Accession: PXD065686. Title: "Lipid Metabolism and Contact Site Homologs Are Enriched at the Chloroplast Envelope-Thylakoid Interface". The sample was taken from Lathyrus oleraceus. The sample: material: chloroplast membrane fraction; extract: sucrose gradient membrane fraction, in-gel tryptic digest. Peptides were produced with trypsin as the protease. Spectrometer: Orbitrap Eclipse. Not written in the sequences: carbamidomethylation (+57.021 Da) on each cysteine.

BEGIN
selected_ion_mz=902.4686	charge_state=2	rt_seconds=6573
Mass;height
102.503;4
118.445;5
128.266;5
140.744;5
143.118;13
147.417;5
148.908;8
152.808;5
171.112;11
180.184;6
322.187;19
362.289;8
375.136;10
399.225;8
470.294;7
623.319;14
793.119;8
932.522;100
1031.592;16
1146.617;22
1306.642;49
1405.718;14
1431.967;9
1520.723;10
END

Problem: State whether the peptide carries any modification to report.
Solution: Nope.

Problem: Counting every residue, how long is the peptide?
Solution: 16 residues.

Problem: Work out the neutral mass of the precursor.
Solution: 1802.923 Da. Working: subtract the proton mass 1.00728 from the m/z, then multiply by 2.

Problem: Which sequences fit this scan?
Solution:
  GILDVCDVPLVSVDFR, probability 99%

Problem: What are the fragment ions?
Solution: 143.118 [a2+], 171.112 [b2+], 322.187 [y2+], 375.136 [DVC internal], 399.225 [b4+], 623.319 [y5+], 932.522 [y8+], 1031.592 [y9+], 1146.617 [y10+], 1306.642 [y11+], 1405.718 [y12+], 1520.723 [y13+]

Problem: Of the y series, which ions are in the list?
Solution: y2, y5, y8, y9, y10, y11, y12 and y13.

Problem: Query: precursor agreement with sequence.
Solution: The m/z calculates to 902.4691, so the error is -0.6 ppm.

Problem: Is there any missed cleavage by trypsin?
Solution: Missed sites: 0.